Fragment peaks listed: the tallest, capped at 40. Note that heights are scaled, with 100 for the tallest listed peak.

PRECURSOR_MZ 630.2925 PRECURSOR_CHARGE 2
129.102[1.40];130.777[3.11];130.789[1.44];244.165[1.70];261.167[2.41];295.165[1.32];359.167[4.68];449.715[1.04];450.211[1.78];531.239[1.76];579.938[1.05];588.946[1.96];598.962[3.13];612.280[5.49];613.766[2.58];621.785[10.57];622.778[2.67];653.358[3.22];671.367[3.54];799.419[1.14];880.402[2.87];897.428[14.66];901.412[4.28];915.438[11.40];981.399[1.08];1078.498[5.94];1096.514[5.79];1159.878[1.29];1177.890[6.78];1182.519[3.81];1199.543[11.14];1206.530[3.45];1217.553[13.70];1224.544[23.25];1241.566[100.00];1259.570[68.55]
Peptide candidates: {"RSDRREDYY": 0.99}
Formula: C52H78N18O19; Theoretical neutral mass: 1258.5691 Da; Backbone bonds with an ion: 4 of 8; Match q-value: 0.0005; Measured neutral mass: 1258.570 Da; Residues the ladder does not order: R1-D3, E6-D7
What each peak is: 359.167 b(3); 531.239 b(8)-NH3^2+; 653.358 b(5)-H2O; 671.367 b(5); 897.428 b(7)-H2O; 901.412 y(6); 915.438 b(7); 1078.498 b(8); 1259.570 p

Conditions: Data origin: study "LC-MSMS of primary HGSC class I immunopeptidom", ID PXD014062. Organism: Homo sapiens. Sample details: material: ovarian tumor tissue; clinical group: high-grade serous ovarian carcinoma; extract: MHC class I immunoprecipitated peptides (W6/32). The peptides went into the measurement without being digested by a protease. Instrument: Q Exactive HF.